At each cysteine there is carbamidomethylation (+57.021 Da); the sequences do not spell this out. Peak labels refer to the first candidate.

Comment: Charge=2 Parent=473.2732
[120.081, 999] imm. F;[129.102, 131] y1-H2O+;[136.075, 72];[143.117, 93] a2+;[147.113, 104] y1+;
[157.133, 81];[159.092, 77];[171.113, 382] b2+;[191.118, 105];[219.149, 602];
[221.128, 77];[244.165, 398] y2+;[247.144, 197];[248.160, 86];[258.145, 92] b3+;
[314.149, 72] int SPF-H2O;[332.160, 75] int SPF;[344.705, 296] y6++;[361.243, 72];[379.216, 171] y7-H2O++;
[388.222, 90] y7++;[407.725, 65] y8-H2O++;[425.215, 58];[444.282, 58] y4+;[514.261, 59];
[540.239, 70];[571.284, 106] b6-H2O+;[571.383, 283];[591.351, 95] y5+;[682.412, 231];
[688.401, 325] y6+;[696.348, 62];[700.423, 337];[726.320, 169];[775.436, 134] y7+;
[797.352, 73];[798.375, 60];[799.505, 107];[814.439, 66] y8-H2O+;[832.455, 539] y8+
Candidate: IGSPFSIPK
Chance of being right: 0.99
Other contenders: none
Modifications: none; Chemical formula: C45H72N10O12; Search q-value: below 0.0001
Likely interfering peptide: FAWDSYR [z=2] - y3+ 425.22, y4+ 540.24, y5+ 726.32, y6+ 797.35

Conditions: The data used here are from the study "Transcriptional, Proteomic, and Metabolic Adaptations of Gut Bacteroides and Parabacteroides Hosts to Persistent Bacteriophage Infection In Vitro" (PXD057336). Proteolysis: trypsin. How were the spectra acquired? On Orbitrap Exploris 480, using HCD.